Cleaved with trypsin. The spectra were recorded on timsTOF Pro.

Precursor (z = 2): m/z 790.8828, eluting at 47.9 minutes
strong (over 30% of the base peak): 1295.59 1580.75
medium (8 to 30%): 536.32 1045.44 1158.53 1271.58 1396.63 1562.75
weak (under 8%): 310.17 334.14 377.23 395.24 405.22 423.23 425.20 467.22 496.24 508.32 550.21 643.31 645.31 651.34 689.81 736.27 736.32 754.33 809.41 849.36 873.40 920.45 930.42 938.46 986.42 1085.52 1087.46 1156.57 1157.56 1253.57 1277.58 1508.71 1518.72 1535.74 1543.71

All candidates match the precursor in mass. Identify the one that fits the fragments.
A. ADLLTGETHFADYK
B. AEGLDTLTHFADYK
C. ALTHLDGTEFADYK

Answer: C, ALTHLDGTEFADYK. For the b and y ions, the match counts are 8 for A, 8 for B and 18 for C.

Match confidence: 0.99
Assigned peaks:
  310.17 y2
  425.20 y3
  496.24 y4
  643.31 y5
  873.40 y7
  930.42 y8
  1045.44 y9
  1158.53 y10
  1295.59 y11
  1396.63 y12
  423.23 b4
  536.32 b5
  651.34 b6
  809.41 b8
  938.46 b9
  1085.52 b10
  1156.57 b11
  1271.58 b12
  754.33 y6-H2O
  1277.58 y11-H2O
  689.81 y12-H2O 2+
  405.22 b4-H2O
  920.45 b9-H2O
  1253.57 b12-H2O
  395.24 a4
  508.32 a5
  1580.75 prec
  467.22 internal-THLD
  1157.56 b11 iso1